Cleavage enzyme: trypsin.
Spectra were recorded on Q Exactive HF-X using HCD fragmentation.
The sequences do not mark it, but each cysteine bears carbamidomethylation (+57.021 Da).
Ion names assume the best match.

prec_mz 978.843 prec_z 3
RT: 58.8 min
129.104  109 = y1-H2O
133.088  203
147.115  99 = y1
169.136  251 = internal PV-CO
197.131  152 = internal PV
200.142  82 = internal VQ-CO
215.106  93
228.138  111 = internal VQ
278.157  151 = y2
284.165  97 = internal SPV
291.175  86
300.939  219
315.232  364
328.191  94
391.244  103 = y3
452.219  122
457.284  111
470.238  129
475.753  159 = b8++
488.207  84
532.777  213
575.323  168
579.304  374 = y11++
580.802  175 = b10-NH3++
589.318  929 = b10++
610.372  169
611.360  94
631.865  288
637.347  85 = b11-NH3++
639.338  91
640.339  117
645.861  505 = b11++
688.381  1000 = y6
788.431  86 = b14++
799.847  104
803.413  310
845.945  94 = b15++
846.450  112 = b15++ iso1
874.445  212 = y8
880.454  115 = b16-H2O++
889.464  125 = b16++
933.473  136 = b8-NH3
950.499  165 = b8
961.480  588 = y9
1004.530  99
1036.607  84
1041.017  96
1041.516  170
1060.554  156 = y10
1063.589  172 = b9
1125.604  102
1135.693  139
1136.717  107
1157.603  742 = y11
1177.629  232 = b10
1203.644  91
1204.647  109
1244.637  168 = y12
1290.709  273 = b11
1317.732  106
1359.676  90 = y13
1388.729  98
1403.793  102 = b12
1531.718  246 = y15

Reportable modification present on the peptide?
The answer is no.

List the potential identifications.
LPNVQNHFINILGDDSPVSADPAEIMK
Probability correct: 98%

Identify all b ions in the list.
b8, b9, b10, b11, b12, b14, b15 and b16.

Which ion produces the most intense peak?
The ion at m/z 688.381 is y6, corresponding to the last 6 residues (PAEIMK), charge 1+.

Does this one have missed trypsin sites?
The peptide contains none.